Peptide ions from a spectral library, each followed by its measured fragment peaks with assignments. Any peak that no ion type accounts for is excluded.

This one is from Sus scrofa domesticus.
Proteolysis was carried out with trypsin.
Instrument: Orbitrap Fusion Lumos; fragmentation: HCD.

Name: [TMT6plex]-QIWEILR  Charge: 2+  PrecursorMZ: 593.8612
'158.092': 13 = y1-NH3
'159.091': 15 = imm(W)
'175.119': 68 = y1
'199.180': 6 = IL-CO internal
'227.175': 4 = IL internal
'230.170': 58 = cleaved tag
'271.176': 16 = y2-NH3
'288.203': 9 = y2
'300.170': 10 = IW internal
'316.129': 17 = WE internal
'330.234': 16 = a1
'358.229': 51 = b1
'384.260': 4 = y3-NH3
'401.287': 24 = y3
'429.213': 22 = IWE internal
'443.318': 8 = a2
'471.313': 47 = b2
'530.330': 7 = y4
'542.297': 4 = IWEI internal
'585.348': 4 = precursor-NH3^2+
'629.395': 6 = a3
'657.390': 29 = b3
'699.381': 4 = y5-NH3
'716.409': 18 = y5
'758.440': 17 = a4
'786.434': 100 = b4
'829.492': 22 = y6
'871.524': 7 = a5
'899.518': 20 = b5
Estimated confidence: 0.99

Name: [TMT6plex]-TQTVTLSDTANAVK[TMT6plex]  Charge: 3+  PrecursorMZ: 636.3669
'158.092': 5 = AN-CO internal
'183.113': 4 = TV-H2O internal
'186.087': 9 = AN internal
'187.144': 12 = TL-CO internal
'199.071': 6 = DT-H2O internal
'201.123': 5 = TV internal
'203.066': 4 = SD internal
'215.139': 6 = TL internal
'217.082': 7 = DT internal
'230.170': 65 = cleaved tag
'257.124': 4 = ANA internal
'286.103': 16 = SDT-H2O internal
'304.114': 5 = SDT internal
'331.218': 9 = b1
'376.276': 100 = y1
'459.277': 25 = b2
'475.345': 71 = y2
'532.330': 9 = a3
'542.314': 13 = b3-H2O
'546.382': 31 = y3
'560.325': 58 = b3
'631.398': 13 = a4
'641.383': 9 = b4-H2O
'643.398': 10 = y4-NH3
'659.393': 57 = b4
'660.425': 33 = y4
'714.435': 6 = y5-NH3
'731.462': 10 = y5
'732.450': 6 = a5
'742.430': 51 = b5-H2O
'760.441': 71 = b5
'845.530': 4 = a6
'855.514': 11 = b6-H2O
'873.524': 20 = b6
'960.556': 9 = b7
'1075.583': 13 = b8
Estimated confidence: 0.99

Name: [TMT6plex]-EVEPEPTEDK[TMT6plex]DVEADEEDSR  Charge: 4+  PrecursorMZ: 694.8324
'158.092': 4 = y1-NH3
'171.113': 6 = PT-CO internal
'175.119': 8 = y1
'181.097': 3 = PT-H2O internal
'199.107': 11 = PT internal
'209.092': 2 = EP-H2O internal
'227.102': 8 = EP internal
'230.170': 27 = cleaved tag
'245.076': 3 = ED internal
'245.124': 4 = y2-NH3
'262.151': 53 = y2
'331.218': 7 = a1
'359.213': 31 = b1
'360.151': 2 = y3-NH3
'377.178': 5 = y3
'430.286': 10 = a2
'443.177': 2 = PTED internal
'458.281': 36 = b2
'473.292': 6 = DK[TMT6plex] internal
'506.220': 6 = y4
'559.329': 16 = a3
'569.313': 4 = b3-H2O
'587.323': 100 = b3
'617.252': 3 = y5-H2O
'635.262': 19 = y5
'684.376': 6 = b4
'717.361': 7 = EDK[TMT6plex]D internal
'750.289': 7 = y6
'761.364': 5 = y11^2+
'785.423': 15 = a5
'795.409': 2 = b5-H2O
'813.418': 27 = b5
'818.877': 2 = y12^2+
'821.326': 11 = y7
'864.439': 2 = b11^2+
'864.942': 3 = b11^2+ M+1
'883.399': 4 = y13^2+
'915.461': 6 = PTEDK[TMT6plex]D internal
'932.357': 4 = y8-H2O
'933.922': 3 = y14^2+
'934.424': 5 = y14^2+ M+1
'950.368': 12 = y8
'982.449': 6 = y15^2+
'1049.436': 8 = y9
'1164.463': 3 = y10
Estimated confidence: 0.99